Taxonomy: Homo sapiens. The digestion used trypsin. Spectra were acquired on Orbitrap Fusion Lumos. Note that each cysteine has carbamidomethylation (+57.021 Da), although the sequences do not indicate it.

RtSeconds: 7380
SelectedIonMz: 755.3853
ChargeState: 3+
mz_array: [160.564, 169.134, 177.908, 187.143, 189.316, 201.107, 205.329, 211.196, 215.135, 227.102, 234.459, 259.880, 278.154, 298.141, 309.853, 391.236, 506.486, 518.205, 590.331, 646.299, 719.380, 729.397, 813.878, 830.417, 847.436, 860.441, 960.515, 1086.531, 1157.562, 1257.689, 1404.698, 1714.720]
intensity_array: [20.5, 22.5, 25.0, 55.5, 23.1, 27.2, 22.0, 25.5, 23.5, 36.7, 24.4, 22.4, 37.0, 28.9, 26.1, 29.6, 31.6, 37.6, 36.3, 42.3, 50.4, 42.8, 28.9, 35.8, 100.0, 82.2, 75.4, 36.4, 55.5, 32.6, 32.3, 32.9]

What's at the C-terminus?
K = lysine.

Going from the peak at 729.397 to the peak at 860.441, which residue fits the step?
The interval measures 131.044 and matches methionine (M), residue mass 131.040.

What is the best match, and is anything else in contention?
TLKPGTMMPEAFLQEAQIMK
Posterior probability: 0.99

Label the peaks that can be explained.
187.14 is a2, 215.14 is b2, 227.10 is internal PE, 278.15 is y2, 298.14 is internal PEA, 391.24 is y3, 518.21 is internal PGTMM, 590.33 is y5, 719.38 is y6, 729.40 is b7, 830.42 is y7-NH3, 847.44 is y7, 860.44 is b8, 960.52 is y8, 1086.53 is b10, 1157.56 is b11, 1404.70 is y12

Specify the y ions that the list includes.
y2, y3, y5, y6, y7, y8 and y12.

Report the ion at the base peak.
Identity of m/z 847.436: y7 - the last 7 residues (QEAQIMK), charge 1+.

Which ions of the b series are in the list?
b2, b7, b8, b10 and b11.